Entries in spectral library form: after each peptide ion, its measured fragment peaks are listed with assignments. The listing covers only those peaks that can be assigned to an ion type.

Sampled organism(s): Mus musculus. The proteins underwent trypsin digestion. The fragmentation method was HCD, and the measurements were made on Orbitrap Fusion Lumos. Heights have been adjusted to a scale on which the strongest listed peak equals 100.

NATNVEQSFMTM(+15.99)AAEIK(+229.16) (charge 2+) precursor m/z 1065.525
120.08:13 (imm(F))
158.09:20 (a2)
186.09:25 (b2)
186.12:10 (int(NV-CO))
198.09:11 (int(TN-H2O))
214.12:12 (int(NV))
216.10:29 (int(TN))
229.12:6 (int(VE))
230.17:45 (intact tag)
269.12:27 (b3-H2O)
270.11:8 (b3-NH3)
287.14:11 (b3)
315.17:10 (int(TNV))
376.28:100 (y1)
383.17:17 (b4-H2O)
384.15:12 (b4-NH3)
401.18:9 (b4)
472.25:6 (a5)
483.22:12 (b5-NH3)
489.36:65 (y2)
500.25:22 (b5)
618.40:42 (y3)
689.44:54 (y4)
760.48:47 (y5)
843.51:41 (y6-CH4SO)
907.51:9 (y6)
944.56:62 (y7-CH4SO)
1008.56:15 (y7)
1075.60:52 (y8-CH4SO)
1139.60:11 (y8)
1222.67:39 (y9-CH4SO)
1286.67:10 (y9)
1309.70:60 (y10-CH4SO)
1373.70:11 (y10)
1437.76:22 (y11-CH4SO)
1501.76:8 (y11)
1566.80:22 (y12-CH4SO)
1630.80:7 (y12)
1665.86:7 (y13-CH4SO)
Estimated confidence: confident

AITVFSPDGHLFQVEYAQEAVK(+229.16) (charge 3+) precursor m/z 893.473
120.08:8 (imm(F))
136.08:16 (imm(Y))
157.13:37 (a2)
173.13:20 (int(TV-CO))
185.13:25 (b2)
200.10:6 (int(AQ))
201.12:13 (int(TV))
207.11:6 (int(FS-CO))
230.17:22 (intact tag)
235.11:7 (int(FS))
258.11:6 (int(QE))
268.17:54 (b3-H2O)
286.18:30 (b3)
329.15:8 (int(AQE))
348.19:5 (int(TVF))
367.23:18 (b4-H2O)
376.28:100 (y1)
385.25:5 (b4)
393.24:6 (y5-H2O^2)
407.17:12 (int(PDGH))
475.34:65 (y2)
520.25:15 (int(PDGHL))
546.38:82 (y3)
657.41:9 (y4-H2O)
667.32:11 (int(PDGHLF))
675.42:57 (y4)
785.47:6 (y5-H2O)
786.46:18 (y5-NH3)
803.48:34 (y5)
874.52:29 (y6)
1037.58:17 (y7)
1138.59:6 (b11)
1166.62:12 (y8)
1265.69:6 (y9)
1285.66:5 (b12)
1413.71:6 (b13)
1414.72:7 (b13 M+1)
1540.82:8 (y11)
Estimated confidence: confident